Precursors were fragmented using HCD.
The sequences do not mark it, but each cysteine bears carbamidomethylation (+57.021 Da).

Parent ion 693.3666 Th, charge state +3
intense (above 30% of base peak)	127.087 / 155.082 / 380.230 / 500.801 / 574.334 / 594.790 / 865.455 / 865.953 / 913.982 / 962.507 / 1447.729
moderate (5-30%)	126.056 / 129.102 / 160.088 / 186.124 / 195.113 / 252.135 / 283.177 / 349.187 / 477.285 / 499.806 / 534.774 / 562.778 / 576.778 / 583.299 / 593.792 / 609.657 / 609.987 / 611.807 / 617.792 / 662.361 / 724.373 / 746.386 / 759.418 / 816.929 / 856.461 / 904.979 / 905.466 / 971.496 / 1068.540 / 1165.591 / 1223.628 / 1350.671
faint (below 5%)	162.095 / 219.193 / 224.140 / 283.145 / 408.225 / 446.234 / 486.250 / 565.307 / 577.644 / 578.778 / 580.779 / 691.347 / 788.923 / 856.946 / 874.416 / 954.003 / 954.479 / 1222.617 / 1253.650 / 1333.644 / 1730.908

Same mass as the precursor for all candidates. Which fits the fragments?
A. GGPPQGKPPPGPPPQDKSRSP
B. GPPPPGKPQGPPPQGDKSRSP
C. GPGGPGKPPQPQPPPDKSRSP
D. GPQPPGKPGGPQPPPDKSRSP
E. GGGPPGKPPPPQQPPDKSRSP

GPPPPGKPQGPPPQGDKSRSP (B).

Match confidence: 0.99
Peak assignments:
  127.087 a2
  155.082 b2
  186.124 internal GK
  195.113 internal PP
  224.140 a3
  252.135 b3
  283.177 internal PGK
  349.187 b4
  380.230 internal PPGK
  446.234 b5
  477.285 internal PPPGK
  486.250 y9++
  534.774 y10++
  565.307 internal PGKPQG
  574.334 y5
  583.299 y11++
  609.657 y18+++
  609.987 y18+++ M+1
  611.807 y12++
  724.373 y14++
  746.386 y7
  816.929 b17++
  856.461 b9
  856.946 y17-NH3++
  865.455 y17++
  865.953 y17++ M+1
  904.979 y18-H2O++
  905.466 y18-NH3++
  913.982 y18++
  954.003 y19-NH3++
  954.479 y9-NH3
  962.507 y19++
  971.496 y9
  1068.540 y10
  1165.591 y11
  1222.617 y12
  1333.644 y13-NH3
  1350.671 y13
  1447.729 y14